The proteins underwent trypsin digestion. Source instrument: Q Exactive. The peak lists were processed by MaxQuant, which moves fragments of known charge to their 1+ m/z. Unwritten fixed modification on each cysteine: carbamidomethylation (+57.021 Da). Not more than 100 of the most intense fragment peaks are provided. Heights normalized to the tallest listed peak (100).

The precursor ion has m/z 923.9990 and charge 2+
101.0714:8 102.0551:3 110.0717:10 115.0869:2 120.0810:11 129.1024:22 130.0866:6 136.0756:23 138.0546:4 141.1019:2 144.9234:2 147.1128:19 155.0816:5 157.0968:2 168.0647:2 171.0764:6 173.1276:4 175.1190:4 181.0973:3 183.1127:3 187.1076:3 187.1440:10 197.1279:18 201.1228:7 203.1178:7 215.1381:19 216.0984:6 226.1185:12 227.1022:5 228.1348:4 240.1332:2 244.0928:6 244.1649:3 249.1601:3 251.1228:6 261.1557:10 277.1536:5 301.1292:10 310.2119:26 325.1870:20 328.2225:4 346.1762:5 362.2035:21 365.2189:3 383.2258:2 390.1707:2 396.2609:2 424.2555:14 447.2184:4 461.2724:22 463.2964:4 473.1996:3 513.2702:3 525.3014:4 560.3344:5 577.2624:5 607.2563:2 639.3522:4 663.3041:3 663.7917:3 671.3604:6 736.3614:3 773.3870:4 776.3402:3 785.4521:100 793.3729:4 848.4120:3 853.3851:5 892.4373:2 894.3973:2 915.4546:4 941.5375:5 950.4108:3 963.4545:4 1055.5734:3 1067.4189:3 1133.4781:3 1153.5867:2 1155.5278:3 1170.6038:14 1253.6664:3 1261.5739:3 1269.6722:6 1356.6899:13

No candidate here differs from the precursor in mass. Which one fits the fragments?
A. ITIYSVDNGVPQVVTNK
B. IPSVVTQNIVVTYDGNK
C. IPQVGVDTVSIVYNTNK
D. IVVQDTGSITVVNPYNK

Candidate A.

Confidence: 0.99
Assigned peaks: immonium Q = 101.0714; y1-H2O = 129.1024; y1-NH3 = 130.0866; immonium Y = 136.0756; y1 = 147.1128; internal-GV = 157.0968; internal-VT-CO = 173.1276; internal-VT-H2O = 183.1127; internal-SV = 187.1076; a2 = 187.1440; b2-H2O = 197.1279; internal-VT = 201.1228; b2 = 215.1381; internal-TN = 216.0984; internal-PQ = 226.1185; internal-QV = 228.1348; internal-IY-CO = 249.1601; y2 = 261.1557; internal-IY = 277.1536; b3-H2O = 310.2119; internal-VPQ = 325.1870; b3 = 328.2225; y3 = 362.2035; internal-VPQV = 424.2555; y4 = 461.2724; internal-PQVVT = 525.3014; y5 = 560.3344; y6-NH3 = 671.3604; y7 = 785.4521; y9 = 941.5375; y10 = 1055.5734; y11-NH3 = 1153.5867; y11 = 1170.6038; y12 = 1269.6722; y13 = 1356.6899